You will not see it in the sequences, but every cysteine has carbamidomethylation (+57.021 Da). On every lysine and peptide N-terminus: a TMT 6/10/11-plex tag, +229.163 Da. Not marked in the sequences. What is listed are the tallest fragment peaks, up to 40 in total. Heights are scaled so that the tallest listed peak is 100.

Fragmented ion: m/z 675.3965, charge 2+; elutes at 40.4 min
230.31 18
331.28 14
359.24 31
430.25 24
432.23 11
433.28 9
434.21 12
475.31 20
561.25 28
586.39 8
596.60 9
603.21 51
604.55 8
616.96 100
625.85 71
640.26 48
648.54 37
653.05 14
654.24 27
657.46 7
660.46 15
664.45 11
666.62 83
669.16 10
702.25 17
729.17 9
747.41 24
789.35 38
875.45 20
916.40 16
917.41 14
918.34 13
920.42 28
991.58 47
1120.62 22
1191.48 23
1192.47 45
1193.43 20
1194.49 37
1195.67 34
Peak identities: 475.31 [y2] | 603.21 [y3] | 789.35 [y5] | 920.42 [y6] | 991.58 [y7] | 359.24 [b1] | 430.25 [b2] | 561.25 [b3] | 747.41 [b5] | 875.45 [b6] | 616.96 [b7²⁺] | 586.39 [y3-NH3] | 331.28 [a1] | 666.62 [parent-H2O²⁺]
Assignment: EAMSVQKV
Certainty: 99%
Elemental formula: C53[13C]8H106N12[15N]2O17S
Theoretical neutral mass: 1348.7790 Da
Precursor mass error: -0.4 ppm
Explained intensity: 48%
Bonds covered: 6 of 7
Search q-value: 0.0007
From protein: NADP-dependent malic enzyme, mitochondrial (Me3, Q8BMF3)
Observed mass: 1348.778 Da

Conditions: The sample was sourced from Mus musculus. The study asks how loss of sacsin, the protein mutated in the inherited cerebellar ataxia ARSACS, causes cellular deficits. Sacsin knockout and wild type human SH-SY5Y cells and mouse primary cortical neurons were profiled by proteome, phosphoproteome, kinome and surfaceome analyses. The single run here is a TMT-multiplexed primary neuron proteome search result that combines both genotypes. Digestion was done with trypsin. MS2 fragmentation method: CID. MS2 resolution: low (0.5 m/z tolerance).